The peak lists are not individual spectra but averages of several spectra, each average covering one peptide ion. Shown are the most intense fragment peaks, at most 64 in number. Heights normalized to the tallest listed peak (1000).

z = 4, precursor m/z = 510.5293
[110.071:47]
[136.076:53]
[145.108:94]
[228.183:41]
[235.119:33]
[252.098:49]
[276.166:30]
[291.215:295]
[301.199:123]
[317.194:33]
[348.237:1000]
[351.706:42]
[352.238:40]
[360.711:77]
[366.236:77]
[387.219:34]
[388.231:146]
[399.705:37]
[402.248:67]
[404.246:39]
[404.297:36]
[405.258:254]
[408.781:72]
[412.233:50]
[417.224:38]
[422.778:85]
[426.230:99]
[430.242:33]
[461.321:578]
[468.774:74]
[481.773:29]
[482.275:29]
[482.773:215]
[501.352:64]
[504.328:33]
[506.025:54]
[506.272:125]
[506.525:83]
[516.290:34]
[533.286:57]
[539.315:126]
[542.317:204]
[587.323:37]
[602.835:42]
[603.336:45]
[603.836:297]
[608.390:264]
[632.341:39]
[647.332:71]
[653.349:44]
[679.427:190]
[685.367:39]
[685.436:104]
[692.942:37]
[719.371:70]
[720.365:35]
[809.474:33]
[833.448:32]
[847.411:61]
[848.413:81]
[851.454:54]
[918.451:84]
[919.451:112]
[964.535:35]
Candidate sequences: {"[iTRAQ4plex]-SK[iTRAQ4plex]ESMLLEYQHNK[iTRAQ4plex]": "99%"}
Molecular formula: C81[13C]9H147N22[15N]3O26S
Intensity explained: 38%
Bonds covered: 10 of 12
What each peak is:
  291.22 y1
  405.26 y2
  542.32 y3
  417.22 y5 2+
  317.19 b3 2+
  360.71 b4 2+
  851.45 b5
  426.23 b5 2+
  964.54 b6
  482.77 b6 2+
  539.32 b7 2+
  603.84 b8 2+
  685.37 b9 2+
  388.23 y2-NH3
  653.35 y4-NH3
  351.71 b4-H2O 2+
  506.03 prec-H2O 4+
  506.27 prec-NH3 4+
  110.07 immonium H
  136.08 immonium Y
  145.11 cleaved tag
  506.53 prec-NH3 4+ iso1

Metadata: Biological source: Plasmodium falciparum. Fragmentation was done with HCD.